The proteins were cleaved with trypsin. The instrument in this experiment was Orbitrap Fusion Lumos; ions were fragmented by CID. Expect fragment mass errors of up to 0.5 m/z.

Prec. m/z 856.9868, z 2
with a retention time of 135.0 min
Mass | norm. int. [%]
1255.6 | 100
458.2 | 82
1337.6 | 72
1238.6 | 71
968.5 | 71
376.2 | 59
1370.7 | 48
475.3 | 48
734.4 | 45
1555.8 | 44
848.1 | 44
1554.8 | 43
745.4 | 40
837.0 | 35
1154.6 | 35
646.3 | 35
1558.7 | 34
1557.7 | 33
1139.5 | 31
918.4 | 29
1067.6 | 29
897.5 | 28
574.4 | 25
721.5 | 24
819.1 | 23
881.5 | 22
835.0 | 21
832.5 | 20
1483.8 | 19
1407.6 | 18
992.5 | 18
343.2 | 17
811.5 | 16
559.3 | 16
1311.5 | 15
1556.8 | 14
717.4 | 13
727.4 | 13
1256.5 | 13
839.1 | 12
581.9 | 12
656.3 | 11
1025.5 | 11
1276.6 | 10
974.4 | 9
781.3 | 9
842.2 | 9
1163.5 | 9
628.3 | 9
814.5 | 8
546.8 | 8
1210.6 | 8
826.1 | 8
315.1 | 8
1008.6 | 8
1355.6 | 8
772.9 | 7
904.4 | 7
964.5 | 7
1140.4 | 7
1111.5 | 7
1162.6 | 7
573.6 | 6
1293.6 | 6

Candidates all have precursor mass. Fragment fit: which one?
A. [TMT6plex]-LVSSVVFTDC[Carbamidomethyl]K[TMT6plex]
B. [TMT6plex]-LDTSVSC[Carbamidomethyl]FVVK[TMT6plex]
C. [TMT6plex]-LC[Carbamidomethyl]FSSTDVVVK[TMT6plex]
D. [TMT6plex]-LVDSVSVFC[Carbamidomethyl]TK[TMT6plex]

The answer is B. Looking at matched b and y ions, we get 5 for A, 21 for B, 9 for C and 4 for D.

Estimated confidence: near certain, 99%
Identified fragments:
315.1  a1
343.2  b1
376.2  y1
458.2  b2
475.3  y2
559.3  b3
574.4  y3
628.3  b4-H2O or y9(2+)
646.3  b4
717.4  a5
721.5  y4
727.4  b5-H2O
745.4  b5
832.5  b6
848.1  precursor-H2O(2+)
881.5  y5
964.5  a7
968.5  y6
974.4  b7-H2O
992.5  b7
1067.6  y7
1111.5  a8
1139.5  b8
1140.4  b8 13C
1154.6  y8
1210.6  a9
1238.6  b9
1255.6  y9
1256.5  y9 13C
1337.6  b10
1370.7  y10